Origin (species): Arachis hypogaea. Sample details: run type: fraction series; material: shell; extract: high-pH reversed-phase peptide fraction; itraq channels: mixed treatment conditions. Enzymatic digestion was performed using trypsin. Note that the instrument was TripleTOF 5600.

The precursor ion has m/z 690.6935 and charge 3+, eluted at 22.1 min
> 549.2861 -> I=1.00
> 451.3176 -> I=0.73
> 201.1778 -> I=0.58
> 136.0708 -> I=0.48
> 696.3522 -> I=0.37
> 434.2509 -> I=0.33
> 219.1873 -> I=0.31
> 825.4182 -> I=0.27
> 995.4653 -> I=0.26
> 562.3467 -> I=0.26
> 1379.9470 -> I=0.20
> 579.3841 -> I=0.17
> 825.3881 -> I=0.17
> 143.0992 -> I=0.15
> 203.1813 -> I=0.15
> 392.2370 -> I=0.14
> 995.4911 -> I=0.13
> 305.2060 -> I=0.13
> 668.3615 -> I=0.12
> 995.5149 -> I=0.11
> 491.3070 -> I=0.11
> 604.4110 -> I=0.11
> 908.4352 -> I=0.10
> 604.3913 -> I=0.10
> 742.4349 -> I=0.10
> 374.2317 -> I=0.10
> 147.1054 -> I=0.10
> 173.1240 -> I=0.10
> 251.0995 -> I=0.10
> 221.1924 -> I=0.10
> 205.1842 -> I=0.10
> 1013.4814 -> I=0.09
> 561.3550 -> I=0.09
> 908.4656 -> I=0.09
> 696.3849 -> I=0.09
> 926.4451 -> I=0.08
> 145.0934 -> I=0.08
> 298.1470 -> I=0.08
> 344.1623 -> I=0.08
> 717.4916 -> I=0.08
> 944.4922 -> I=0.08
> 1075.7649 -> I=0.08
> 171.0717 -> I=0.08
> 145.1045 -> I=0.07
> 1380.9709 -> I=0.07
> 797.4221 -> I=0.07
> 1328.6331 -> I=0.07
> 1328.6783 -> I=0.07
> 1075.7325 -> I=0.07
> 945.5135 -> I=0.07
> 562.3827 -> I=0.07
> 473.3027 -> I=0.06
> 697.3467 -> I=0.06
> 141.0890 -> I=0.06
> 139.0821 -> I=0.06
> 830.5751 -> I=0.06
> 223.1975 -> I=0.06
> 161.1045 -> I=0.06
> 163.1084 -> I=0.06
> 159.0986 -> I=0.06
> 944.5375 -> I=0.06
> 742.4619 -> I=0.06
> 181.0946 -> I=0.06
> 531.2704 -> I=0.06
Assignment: [+304.2054]-EDFETSLSDYQK[+304.2054]
Probability: 99%
Could also be: none
Mods: an iTRAQ 8-plex tag on the N-terminus and an iTRAQ 8-plex tag on K12; Chemical formula: C77[13C]14H140N20[15N]2O32; Calculated mass: 2069.0414 Da; Share of listed intensity explained: 42%; Backbone bonds with an ion: 10 of 11; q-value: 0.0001; Precursor neutral mass: 2069.059 Da; Stretches of unproven order: S8-D9
Assignments: b_1 = 434.2509, y_1 = 451.3176, b_2-H2O = 531.2704, b_2 = 549.2861, y_2-NH3 = 562.3467, y_2 = 579.3841, a_3 = 668.3615, b_3 = 696.3522, y_3 = 742.4349, b_4 = 825.3881, b_5-H2O = 908.4352, b_5 = 926.4451, y_5 = 944.4922, b_6-H2O = 995.4653, b_6 = 1013.4814, b_9 = 1328.6331